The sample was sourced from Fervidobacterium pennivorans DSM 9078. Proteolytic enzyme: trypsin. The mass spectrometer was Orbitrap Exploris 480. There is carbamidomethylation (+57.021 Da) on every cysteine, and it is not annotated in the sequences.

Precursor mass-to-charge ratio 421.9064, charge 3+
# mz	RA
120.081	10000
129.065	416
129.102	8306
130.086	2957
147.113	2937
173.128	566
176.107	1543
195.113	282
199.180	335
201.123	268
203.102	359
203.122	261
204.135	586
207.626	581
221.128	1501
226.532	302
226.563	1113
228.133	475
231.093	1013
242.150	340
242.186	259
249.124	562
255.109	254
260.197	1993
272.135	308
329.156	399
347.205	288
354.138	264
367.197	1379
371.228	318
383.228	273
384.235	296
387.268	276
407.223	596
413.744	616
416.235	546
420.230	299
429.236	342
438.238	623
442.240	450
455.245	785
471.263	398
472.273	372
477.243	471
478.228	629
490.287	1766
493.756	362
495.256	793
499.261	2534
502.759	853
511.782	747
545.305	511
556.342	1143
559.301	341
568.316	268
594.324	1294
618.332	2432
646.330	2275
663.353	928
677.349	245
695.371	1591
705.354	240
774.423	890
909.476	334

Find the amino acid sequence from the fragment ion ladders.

The precursor's neutral mass is 1262.697 Da, given m/z 421.9064 and charge 3+.

y ions in order from the C-terminus, measured from water plus a proton (19.018):
y1 147.113: +128.095 = K
y2 260.197: +113.084 = L/I
y4 490.287: +230.090 = a gap that could be E + T, or M + V
From the last y ion to the intact peptide (MH+): 773.42 = unidentified residues

The b-ion series, read from the N-terminus, with a start of 1.007 (one proton):
b2 272.135: +271.128 = a gap that could be D + R
b3 329.156: +57.021 = G
b4 442.240: +113.084 = L/I
b5 499.261: +57.021 = G
b6 646.330: +147.069 = F
b7 774.423: +128.093 = K

Combined: [gap 271.128]GLGFK[gap 230.090]LK. These steps give only the mass of each gap. L is written for L/I.

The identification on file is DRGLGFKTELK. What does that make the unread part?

271.128 = DR (calculated 271.128)
230.090 = TE (calculated 230.090)
Peptide mass: 1262.698 Da (calculated).

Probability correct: 99%
Ion assignments: y1 = 147.113, y2 = 260.197, y4 = 490.287, y6^2 = 383.228, b2 = 272.135, b3 = 329.156, b4 = 442.240, b5 = 499.261, b6 = 646.330, b7 = 774.423, b8^2 = 438.238, b9^2 = 502.759, b10^2 = 559.301, y1-H2O = 129.102, y1-NH3 = 130.086, y2-H2O = 242.186, y3-H2O = 371.228, y4-H2O = 472.273, b2-NH3 = 255.109, b8-H2O^2 = 429.236, b9-H2O^2 = 493.756, a5 = 471.263, a6 = 618.332, precursor-NH3^3 = 416.235, GLG internal = 228.133, RGLG internal = 384.235, Imm-F = 120.081
Further peaks fit a co-eluting peptide: FTVQYGK (2+), giving y2 = 204.135, b2 = 249.124, y3 = 367.197, y4 = 495.256, y5 = 594.324, y6 = 695.371